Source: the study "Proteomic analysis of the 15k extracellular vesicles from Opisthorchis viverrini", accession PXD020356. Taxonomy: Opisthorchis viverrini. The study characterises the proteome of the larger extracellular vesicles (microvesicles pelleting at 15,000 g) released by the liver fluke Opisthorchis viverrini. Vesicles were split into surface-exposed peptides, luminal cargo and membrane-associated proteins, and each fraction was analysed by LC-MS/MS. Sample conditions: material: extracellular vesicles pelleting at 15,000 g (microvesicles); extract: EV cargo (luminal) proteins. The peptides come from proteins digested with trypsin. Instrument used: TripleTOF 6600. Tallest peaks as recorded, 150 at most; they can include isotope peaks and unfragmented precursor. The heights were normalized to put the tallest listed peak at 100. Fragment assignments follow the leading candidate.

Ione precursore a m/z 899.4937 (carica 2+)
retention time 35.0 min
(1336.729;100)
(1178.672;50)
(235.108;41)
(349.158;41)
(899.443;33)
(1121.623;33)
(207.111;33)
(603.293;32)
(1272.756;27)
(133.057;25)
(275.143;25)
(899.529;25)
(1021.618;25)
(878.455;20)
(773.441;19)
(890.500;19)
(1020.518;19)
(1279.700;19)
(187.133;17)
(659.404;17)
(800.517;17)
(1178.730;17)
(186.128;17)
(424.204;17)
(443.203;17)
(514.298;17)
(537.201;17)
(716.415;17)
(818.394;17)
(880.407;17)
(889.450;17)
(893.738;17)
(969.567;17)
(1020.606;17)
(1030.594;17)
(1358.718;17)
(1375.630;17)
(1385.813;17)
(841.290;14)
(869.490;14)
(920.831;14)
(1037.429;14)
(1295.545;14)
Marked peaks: 800.517 y7 | 1020.606 y9 | 1178.672 y11 | 1279.700 y12 | 1336.729 y13 | 235.108 b2 | 716.415 y14-H2O²⁺ | 773.441 y15-H2O²⁺ | 207.111 a2 | 890.500 prec-H2O²⁺
Sequence: AYNLGTGTGYSVLQLIK, 90%
Calculated monoisotopic mass: 1796.9672 Da
Precursor error: +3.1 ppm
Explained intensity: 34%
Bond coverage: 6 of 16
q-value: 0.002
Residues the ladder does not order: A1-Y2, N3-L4, G7-T8, G9-Y10, S11-K17